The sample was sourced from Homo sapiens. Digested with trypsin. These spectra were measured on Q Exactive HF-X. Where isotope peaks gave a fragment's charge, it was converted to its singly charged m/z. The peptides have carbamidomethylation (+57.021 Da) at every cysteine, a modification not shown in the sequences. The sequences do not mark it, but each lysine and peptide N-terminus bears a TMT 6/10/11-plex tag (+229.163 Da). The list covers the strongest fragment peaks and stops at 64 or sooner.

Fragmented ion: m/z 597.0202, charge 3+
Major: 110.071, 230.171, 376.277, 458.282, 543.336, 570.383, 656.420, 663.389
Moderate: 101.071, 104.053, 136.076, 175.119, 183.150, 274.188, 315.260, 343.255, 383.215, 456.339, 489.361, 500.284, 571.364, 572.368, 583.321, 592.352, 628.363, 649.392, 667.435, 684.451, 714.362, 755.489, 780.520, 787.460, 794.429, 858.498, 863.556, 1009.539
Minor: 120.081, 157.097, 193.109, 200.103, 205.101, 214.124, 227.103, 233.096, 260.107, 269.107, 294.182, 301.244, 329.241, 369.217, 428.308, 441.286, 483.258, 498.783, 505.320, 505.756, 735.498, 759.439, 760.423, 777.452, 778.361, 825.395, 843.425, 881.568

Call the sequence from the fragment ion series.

The neutral mass calculated from the precursor m/z 597.0202 and charge 3+ is 1788.039 Da.

y series from the C-terminal end, starting value H2O + H+ (19.018):
y1 376.277: +357.259 = K(+229.16)
y2 489.361: +113.084 = L/I
y3 649.392: +160.031 = C(+57.02)
y4 777.452: +128.060 = Q
y6 1009.539: +232.087 = possibly M + T
Step from the final y ion to the whole peptide (MH+): 779.51 = an open gap

We read the b series from the N-terminus, starting from a proton (1.007):
b1 343.255: +342.248 = L/I with the terminal +229.16
b2 456.339: +113.084 = L/I
b3 570.383: +114.044 = N
b4 667.435: +97.052 = P
b5 780.520: +113.085 = L/I
b6 881.568: +101.048 = T

Between the cleavages of b 881.568 and y 777.452, by the precursor mass: 131.03 = M

Record: peptide IINPITMQCIK, matched; mass 1788.041 Da, calculated. The ladders do not distinguish L from I.

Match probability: 99%
Annotation:
immonium Q 101.071
immonium M 104.053
whole tag 230.171
a1 315.260
b1 343.255
y1 376.277
b2 456.339
y2 489.361
b3 570.383
y3 649.392
b4 667.435
y4-H2O 759.439
y4-NH3 760.423
y4 777.452
b5 780.520
b6-H2O 863.556
b6 881.568
y6 1009.539